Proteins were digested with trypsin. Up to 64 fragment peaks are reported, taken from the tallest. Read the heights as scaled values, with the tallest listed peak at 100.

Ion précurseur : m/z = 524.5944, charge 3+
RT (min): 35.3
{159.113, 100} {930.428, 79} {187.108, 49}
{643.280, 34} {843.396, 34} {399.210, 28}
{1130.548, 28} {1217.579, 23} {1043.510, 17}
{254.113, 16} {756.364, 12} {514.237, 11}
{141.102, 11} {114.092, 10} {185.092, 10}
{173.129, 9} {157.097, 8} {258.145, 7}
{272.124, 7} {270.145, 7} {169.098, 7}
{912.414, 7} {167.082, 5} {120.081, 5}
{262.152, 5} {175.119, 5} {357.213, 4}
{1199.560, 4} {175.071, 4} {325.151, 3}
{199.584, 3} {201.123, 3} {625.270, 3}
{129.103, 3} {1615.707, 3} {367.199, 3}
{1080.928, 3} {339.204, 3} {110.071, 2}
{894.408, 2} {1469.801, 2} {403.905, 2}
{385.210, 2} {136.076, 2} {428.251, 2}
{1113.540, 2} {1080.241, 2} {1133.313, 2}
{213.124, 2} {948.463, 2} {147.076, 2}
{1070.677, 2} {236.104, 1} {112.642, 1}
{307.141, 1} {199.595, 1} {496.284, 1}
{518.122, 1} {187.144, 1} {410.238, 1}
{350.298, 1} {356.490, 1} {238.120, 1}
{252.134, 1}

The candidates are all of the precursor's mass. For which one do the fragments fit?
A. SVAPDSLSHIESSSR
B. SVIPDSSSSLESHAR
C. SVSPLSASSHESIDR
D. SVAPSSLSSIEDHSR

Answer: D

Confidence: 99%
Peak annotations:
175.119: y1
262.152: y2
399.210: y3
514.237: y4
643.280: y5
756.364: y6
843.396: y7
930.428: y8
1043.510: y9
1130.548: y10
1217.579: y11
187.108: b2
258.145: b3
625.270: y5-H2O
912.414: y8-H2O
1199.560: y11-H2O
169.098: b2-H2O
159.113: a2
147.076: internal SS-CO
157.097: internal PS-CO
167.082: internal PS-H2O
173.129: internal SL-CO
175.071: internal SS
185.092: internal PS
201.123: internal SL
254.113: internal PSS-H2O
272.124: internal PSS
385.210: internal PSSL
110.071: Imm-H